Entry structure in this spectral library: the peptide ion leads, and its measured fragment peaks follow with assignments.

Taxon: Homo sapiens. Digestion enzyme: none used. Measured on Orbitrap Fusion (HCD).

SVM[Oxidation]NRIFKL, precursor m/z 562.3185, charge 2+
84.044(5) 84.081(44)(imm(K-NH3)) 86.096(44)(imm(L/I)) 87.055(7)(imm(N)) 110.071(21) 112.087(5)(imm(R-NH3))
114.091(6)(y1-H2O) 120.081(21)(imm(F)) 129.102(100) 132.102(5)(y1) 136.076(7) 146.573(4)
146.581(6) 146.588(8) 146.596(14) 146.604(21) 146.613(44) 146.622(20)
146.630(13) 146.638(7) 146.646(6) 146.654(4) 159.113(84)(a2) 185.165(7)
187.108(16)(b2) 254.125(6) 260.197(21)(y2) 276.171(8) 337.162(6) 354.115(5)
354.188(8) 407.265(5)(y3) 469.268(7)(y7(2+)) 473.778(5) 496.771(6)(b8(2+)) 498.304(5)
503.275(6) 505.777(11) 530.320(34)(parent-CH4SO(2+)) 540.290(14)(b5-CH4SO) 545.281(14) 552.807(4)
553.310(7)(parent-H2O(2+)) 553.806(9)(parent-NH3(2+)) 593.339(5) 604.288(17)(b5) 625.379(5) 653.372(6)(b6-CH4SO)
656.409(5) 659.398(11) 678.341(5) 689.375(5)(a6) 717.372(17)(b6) 742.435(22)
772.446(13) 790.493(13)(y6) 800.442(16)(b7-CH4SO) 806.434(17) 817.467(5) 836.445(13)(a7)
864.439(36)(b7) 873.530(26)(y7-CH4SO) 928.538(6)(b8-CH4SO) 937.529(19)(y7)
Match confidence: confident

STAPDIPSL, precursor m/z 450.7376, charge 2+
84.080(12) 86.096(100)(imm(L/I)) 90.055(7) 110.071(11) 116.070(12) 118.086(17)
120.080(7) 129.102(16) 132.102(24)(y1) 141.102(4) 143.081(7) 147.076(4)
157.097(10)(internal-PS-CO) 161.092(12)(a2) 171.076(27)(b2-H2O) 173.128(6) 173.484(4) 175.107(9)
185.092(21)(internal-PS) 189.087(14)(b2) 199.180(19) 201.123(6)(y2-H2O) 213.087(35)(internal-PD) 219.134(19)(y2)
227.175(18) 242.113(22)(b3-H2O) 260.124(4)(b3) 284.124(14)(internal-APD) 298.176(16)(y3-H2O) 316.187(64)(y3)
326.171(13)(internal-PDI) 340.259(4) 341.667(11) 355.665(6) 356.672(6) 361.664(5)
369.213(7) 370.670(11) 374.186(4) 377.080(4) 383.186(10) 391.183(12)
397.183(5) 397.209(6)(internal-APDI) 398.218(11) 401.080(5) 406.189(11) 432.726(4)
441.707(21) 441.733(5)(parent-H2O(2+)) 472.203(5)(b5) 511.303(4) 549.266(6) 557.293(5)(a6)
561.165(8) 567.277(14)(b6-H2O) 585.288(30)(b6) 623.340(7)(y6-H2O) 641.351(8)(y6) 682.338(4)(b7)
694.377(5)(y7-H2O) 712.387(7)(y7) 751.363(5)(b8-H2O) 769.372(7)(b8)
Match confidence: confident

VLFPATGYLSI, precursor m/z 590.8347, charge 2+
86.096(17)(imm(L/I)) 100.489(2) 119.049(2) 120.081(27)(imm(F)) 132.102(10)(y1) 136.076(58)(imm(Y))
173.128(3) 173.481(3) 185.165(3)(a2) 213.160(4)(b2) 219.134(9)(y2) 233.165(2)
249.160(52) 277.155(33) 279.170(3) 301.153(2) 360.228(3)(b3) 379.172(3)
379.201(2) 418.159(6) 418.210(2) 424.223(7) 446.205(3) 451.180(2)
452.707(9) 462.235(2) 479.175(2) 490.230(2)(internal-PATGY) 497.186(5) 511.234(2)
525.232(3) 525.287(2) 531.243(9) 534.233(2) 581.816(2) 598.249(4)
600.228(2) 614.316(2) 626.243(4) 644.254(22) 660.285(3) 672.297(2)
701.314(2) 729.309(7) 735.355(4) 739.326(2) 757.337(68) 773.314(2)
791.322(17) 821.441(6)(y8) 830.366(2) 849.450(3)(b8) 858.354(3) 860.376(2)
874.395(6) 886.397(2) 902.389(10) 904.406(100) 962.533(5)(b9) 1017.489(13)
1021.463(5) 1031.555(2)(b10-H2O) 1049.456(9) 1049.569(2)(b10)
Match confidence: confident

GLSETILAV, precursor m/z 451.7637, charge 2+
86.096(98)(imm(L/I)) 118.086(100)(y1) 129.102(4) 132.102(5) 143.118(77)(a2) 157.133(7)(internal-LA-CO)
169.133(4) 171.113(30)(b2) 173.128(4) 173.480(5) 185.128(16)(internal-LA) 187.144(9)(internal-TI-CO)
189.087(5)(internal-SE-CO) 189.123(63)(y2) 199.071(4)(internal-SE-H2O) 199.180(3)(internal-IL-CO) 213.087(5) 215.139(6)(internal-TI)
217.082(15)(internal-SE) 227.175(4)(internal-IL) 239.175(3) 240.134(5)(b3-H2O) 254.150(3) 258.145(6)(b3)
272.161(3) 282.108(5) 284.197(4)(y3-H2O) 300.119(23)(internal-SET-H2O) 302.207(9)(y3) 318.129(14)(internal-SET)
326.171(3) 328.223(4)(internal-TIL) 341.181(3) 357.706(4) 369.177(6)(b4-H2O) 385.208(3)
387.188(3)(b4) 393.224(7) 395.192(3) 413.203(11) 415.291(3)(y4) 431.214(5)(internal-LSET)
470.224(9)(b5-H2O) 488.234(4)(b5) 516.340(3)(y5) 526.287(5) 544.298(8) 555.312(4)
565.299(7) 573.324(4)(a6) 583.309(22)(b6-H2O) 597.324(6) 601.320(16)(b6) 615.335(9)
654.345(8) 672.356(7) 678.382(4) 686.409(6)(a7) 696.392(21)(b7-H2O) 714.403(21)(b7)
732.413(7)(y7) 749.417(3) 767.429(27)(b8-H2O) 785.440(22)(b8)
Match confidence: probable

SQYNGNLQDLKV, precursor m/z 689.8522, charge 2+
105.066(55) 110.071(9) 120.081(7) 129.102(94) 136.075(42)(imm(Y)) 164.034(7)
172.072(9)(internal-NG) 173.128(19) 173.482(37) 181.061(28) 199.071(11)(b2-NH3) 201.123(7)
216.098(100)(b2) 229.155(6)(y2-NH3) 232.130(7) 242.186(7)(internal-LK) 244.092(8)(internal-QD) 246.181(38)(y2)
247.108(7) 275.104(7) 286.115(9)(internal-NGN) 357.177(13)(internal-LQD) 359.266(16)(y3) 379.162(14)(b3)
411.223(8) 474.292(19)(y4) 485.297(7) 493.205(8)(b4) 500.216(8) 513.307(7)
523.269(14) 574.328(9) 582.307(8)(y10(2+)) 602.353(14)(y5) 622.798(8)(b11-NH3(2+)) 631.315(8)(b11(2+))
644.517(7) 649.836(10) 667.190(8) 667.292(13) 667.591(7) 673.300(8)
680.848(18)(parent-H2O(2+)) 681.341(27)(parent-NH3(2+)) 683.986(11) 685.976(8) 687.843(8) 704.056(8)
715.439(12)(y6) 734.389(10) 737.984(7) 777.354(8)(b7) 812.397(8) 829.479(7)(y7)
886.500(29)(y8) 924.519(7) 968.580(25) 1000.544(51)(y9) 1020.432(8)(b9) 1025.614(18)
1116.503(13)(b10-NH3) 1133.523(26)(b10) 1146.584(8)(y10-NH3) 1163.608(95)(y10)
Match confidence: confident